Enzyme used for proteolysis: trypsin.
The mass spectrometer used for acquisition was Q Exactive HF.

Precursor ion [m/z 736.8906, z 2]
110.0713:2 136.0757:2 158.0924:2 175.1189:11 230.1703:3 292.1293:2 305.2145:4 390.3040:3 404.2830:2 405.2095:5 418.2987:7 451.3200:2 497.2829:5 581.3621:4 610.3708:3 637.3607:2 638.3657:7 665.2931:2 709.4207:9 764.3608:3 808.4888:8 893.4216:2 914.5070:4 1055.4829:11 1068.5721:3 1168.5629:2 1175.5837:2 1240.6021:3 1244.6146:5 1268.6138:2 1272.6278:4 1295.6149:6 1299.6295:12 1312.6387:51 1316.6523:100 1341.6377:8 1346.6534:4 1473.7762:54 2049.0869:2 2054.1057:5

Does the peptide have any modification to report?
Affirmative: a TMTpro tag on the N-terminus.

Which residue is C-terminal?
Arginine, R.

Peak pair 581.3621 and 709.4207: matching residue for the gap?
Peak-to-peak difference 128.0586; matches glutamine (Q), residue mass 128.0586.

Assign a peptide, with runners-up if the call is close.
[TMTpro]-LYQVMETER
P(correct): 99%

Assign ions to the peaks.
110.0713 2 none
136.0757 2 imm(Y)
158.0924 2 y1-NH3
175.1189 11 y1
230.1703 3 none
292.1293 2 none
305.2145 4 tag ion
390.3040 3 a1
404.2830 2 none
405.2095 5 y3
418.2987 7 b1
451.3200 2 none
497.2829 5 none
581.3621 4 b2
610.3708 3 none
637.3607 2 none
638.3657 7 none
665.2931 2 y5
709.4207 9 b3
764.3608 3 y6
808.4888 8 b4
893.4216 2 none
914.5070 4 none
1055.4829 11 y8
1068.5721 3 b6
1168.5629 2 none
1175.5837 2 none
1240.6021 3 none
1244.6146 5 none
1268.6138 2 none
1272.6278 4 none
1295.6149 6 none
1299.6295 12 none
1312.6387 51 none
1316.6523 100 none
1341.6377 8 none
1346.6534 4 none
1473.7762 54 none
2049.0869 2 none
2054.1057 5 none

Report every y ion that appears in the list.
y1, y3, y5, y6 and y8.